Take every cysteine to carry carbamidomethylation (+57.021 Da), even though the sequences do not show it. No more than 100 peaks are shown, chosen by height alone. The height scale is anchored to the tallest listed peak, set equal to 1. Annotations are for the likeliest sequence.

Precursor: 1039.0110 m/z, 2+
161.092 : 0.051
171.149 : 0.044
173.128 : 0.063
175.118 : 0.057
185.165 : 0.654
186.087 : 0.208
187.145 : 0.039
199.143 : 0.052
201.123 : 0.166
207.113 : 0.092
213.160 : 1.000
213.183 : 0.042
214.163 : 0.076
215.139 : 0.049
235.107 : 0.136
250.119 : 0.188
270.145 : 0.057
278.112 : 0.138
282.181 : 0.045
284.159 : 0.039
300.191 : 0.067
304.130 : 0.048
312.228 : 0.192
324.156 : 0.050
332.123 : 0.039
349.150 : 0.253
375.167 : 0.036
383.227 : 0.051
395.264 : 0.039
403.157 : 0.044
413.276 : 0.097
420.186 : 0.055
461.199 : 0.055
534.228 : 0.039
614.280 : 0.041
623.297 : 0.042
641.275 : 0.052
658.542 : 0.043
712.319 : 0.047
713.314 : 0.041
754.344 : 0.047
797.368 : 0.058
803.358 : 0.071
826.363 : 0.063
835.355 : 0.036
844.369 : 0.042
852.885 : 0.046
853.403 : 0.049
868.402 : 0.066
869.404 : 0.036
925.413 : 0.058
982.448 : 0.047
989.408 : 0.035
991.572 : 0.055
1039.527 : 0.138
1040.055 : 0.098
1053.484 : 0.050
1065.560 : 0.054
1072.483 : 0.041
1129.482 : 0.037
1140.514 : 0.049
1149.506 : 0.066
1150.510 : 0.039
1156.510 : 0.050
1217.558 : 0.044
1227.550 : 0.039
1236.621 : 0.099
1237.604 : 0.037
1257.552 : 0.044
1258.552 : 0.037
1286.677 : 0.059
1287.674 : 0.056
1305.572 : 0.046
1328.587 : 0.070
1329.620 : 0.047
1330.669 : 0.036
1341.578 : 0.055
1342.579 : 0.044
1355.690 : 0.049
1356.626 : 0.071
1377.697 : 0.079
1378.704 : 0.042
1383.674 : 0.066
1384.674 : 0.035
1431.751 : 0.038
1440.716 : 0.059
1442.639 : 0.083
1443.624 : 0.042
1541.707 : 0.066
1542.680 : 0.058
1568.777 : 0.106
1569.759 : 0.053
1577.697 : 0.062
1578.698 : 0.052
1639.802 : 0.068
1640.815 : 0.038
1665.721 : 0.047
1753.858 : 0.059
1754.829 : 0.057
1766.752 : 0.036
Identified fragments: 161.092 [y2 +AA]; 324.156 [y3 +Y]; 1149.506 [y11]; 1305.572 [y13 +GV]; 1577.697 [y16 +SNA]; 982.448 [y20²⁺]; 213.160 [b2 +IV]; 312.228 [b3 +V]; 413.276 [b4 +T]; 1065.560 [b11]; 1236.621 [b13 +GN]; 1383.674 [b14 +F]; 1440.716 [b15 +G]; 1568.777 [b16 +Q]; 1639.802 [b17 +A]; 1753.858 [b18 +N]; 420.186 [y4-H2O]; 395.264 [b4-H2O]; 185.165 [a2]; 282.181 [int. VVT-H2O]; 300.191 [int. VVT]; 349.150 [int. ANY]; 214.163 [b2 13C]; 1150.510 [y11 13C]; 1384.674 [b14 13C]; 1578.698 [y16 13C]; 1640.815 [b17 13C]
Top candidate: IVVTSSNAGVHGNFGQANYAA, probability 0.99
Modified residues: none
Calculated monoisotopic mass: 2076.0025 Da
Precursor mass error: +2.4 ppm
Matched intensity: 44%
Bonds covered: 15 of 20
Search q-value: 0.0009
Taxon: Caenorhabditis elegans
Order not shown by the fragments: S6-A8, G9-V10, G12-N13

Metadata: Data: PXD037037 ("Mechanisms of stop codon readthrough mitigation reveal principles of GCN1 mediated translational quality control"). The study covers Caenorhabditis elegans and Homo sapiens. Cleavage enzyme: trypsin. How were the spectra acquired? On Q Exactive HF, using HCD.